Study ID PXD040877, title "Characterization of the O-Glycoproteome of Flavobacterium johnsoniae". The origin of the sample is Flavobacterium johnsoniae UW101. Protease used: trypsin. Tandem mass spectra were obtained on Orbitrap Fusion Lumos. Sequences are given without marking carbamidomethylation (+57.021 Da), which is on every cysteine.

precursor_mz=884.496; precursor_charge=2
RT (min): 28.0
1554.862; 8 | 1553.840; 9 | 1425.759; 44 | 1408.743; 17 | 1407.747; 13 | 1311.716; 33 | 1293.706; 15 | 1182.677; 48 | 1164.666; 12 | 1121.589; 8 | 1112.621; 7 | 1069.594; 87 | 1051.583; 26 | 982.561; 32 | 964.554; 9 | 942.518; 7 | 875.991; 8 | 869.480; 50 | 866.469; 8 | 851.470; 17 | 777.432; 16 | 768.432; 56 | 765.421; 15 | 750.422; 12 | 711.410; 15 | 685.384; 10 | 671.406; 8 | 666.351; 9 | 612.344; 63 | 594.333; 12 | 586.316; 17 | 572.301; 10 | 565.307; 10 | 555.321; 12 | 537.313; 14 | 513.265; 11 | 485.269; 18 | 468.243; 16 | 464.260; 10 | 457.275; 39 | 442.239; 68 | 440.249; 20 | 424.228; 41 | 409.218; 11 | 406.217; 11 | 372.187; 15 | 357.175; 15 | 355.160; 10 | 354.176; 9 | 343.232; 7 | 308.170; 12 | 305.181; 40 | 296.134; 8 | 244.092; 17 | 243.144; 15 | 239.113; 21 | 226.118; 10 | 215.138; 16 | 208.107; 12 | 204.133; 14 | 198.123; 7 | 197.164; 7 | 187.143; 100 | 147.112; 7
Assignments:
mz,ion
147.11,y1
204.13,y2
305.18,y3
442.24,y4
555.32,y5
612.34,y6
711.41,y7
768.43,y8
869.48,y9
982.56,y10
1069.59,y11
1182.68,y12
1311.72,y13
1425.76,y14
777.43,y15++
215.14,b2
343.23,b3
457.28,b4
586.32,b5
424.23,y4-H2O
537.31,y5-H2O
594.33,y6-H2O
750.42,y8-H2O
851.47,y9-H2O
964.55,y10-H2O
1051.58,y11-H2O
1164.67,y12-H2O
1293.71,y13-H2O
1407.75,y14-H2O
1408.74,y14-NH3
440.25,b4-NH3
187.14,a2
875.99,parent-NH3++
239.11,int(HT)
243.14,int(KN)
244.09,int(NE)
296.13,int(HTG)
308.17,int(GLH)
354.18,int(KNE-H2O)
357.18,int(NEI)
372.19,int(KNE)
409.22,int(GLHT)
485.27,int(IKNE)
Peptide candidates:
1. TIKNEISLTGVGLHTGK 99%
PTMs: none | Formula: C77H134N22O25 | Calculated monoisotopic mass: 1766.9890 Da | Share of listed intensity explained: 85% | Cleavages seen: 15 of 16 | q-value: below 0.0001 | From protein: Multifunctional fusion protein (fabZ, A5FFU1) | Protein positions: 9-25 | Taxon: Flavobacterium johnsoniae | Precursor neutral mass: 1766.977 Da